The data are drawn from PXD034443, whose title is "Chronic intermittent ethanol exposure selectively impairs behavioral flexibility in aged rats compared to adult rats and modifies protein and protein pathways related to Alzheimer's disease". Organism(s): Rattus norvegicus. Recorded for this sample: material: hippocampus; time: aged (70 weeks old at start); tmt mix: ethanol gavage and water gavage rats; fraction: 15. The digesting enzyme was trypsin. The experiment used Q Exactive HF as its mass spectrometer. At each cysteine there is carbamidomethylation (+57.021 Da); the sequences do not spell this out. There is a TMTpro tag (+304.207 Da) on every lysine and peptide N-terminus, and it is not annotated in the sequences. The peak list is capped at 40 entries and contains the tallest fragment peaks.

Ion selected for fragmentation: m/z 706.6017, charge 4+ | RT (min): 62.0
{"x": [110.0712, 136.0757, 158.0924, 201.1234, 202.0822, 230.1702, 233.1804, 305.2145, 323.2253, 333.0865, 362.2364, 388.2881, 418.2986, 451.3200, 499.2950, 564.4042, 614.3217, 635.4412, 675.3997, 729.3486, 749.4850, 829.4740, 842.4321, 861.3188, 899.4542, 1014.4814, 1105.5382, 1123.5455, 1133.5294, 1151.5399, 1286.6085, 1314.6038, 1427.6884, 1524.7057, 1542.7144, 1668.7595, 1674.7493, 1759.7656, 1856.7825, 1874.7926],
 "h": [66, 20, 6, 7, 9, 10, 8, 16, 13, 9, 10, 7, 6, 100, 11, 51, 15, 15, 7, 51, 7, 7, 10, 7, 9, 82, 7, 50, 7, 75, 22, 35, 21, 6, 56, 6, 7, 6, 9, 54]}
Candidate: GHDDLGDHYLDCGDLSNALK, probability 0.99
Mods: only the fixed ones; Molecular formula: C108[13C]14H189N29[15N]4O41S; Monoisotopic mass: 2822.3791 Da; Mass error: -0.5 ppm; Source protein: COP9 signalosome complex subunit 1 (Gps1, P97834); Organism: Rattus norvegicus; Measured neutral mass: 2822.378 Da; Order taken from the database: C12-G13, L15-S16
Annotated peaks: 110.07: immonium H, 136.08: immonium Y, 201.12: LS internal, 202.08: SN internal, 305.21: intact tag, 333.09: DCG internal, 362.24: b1, 451.32: y1, 499.30: b2, 564.40: y2, 614.32: b3, 635.44: y3, 729.35: b4, 749.49: y4, 842.43: b5, 899.45: b6, 1014.48: b7, 1105.54: y17 2+, 1123.55: a8, 1133.53: b8-H2O, 1151.54: b8, 1286.61: a9, 1314.60: b9, 1427.69: b10, 1524.71: b11-H2O, 1542.71: b11, 1759.77: b13, 1856.78: b14-H2O, 1874.79: b14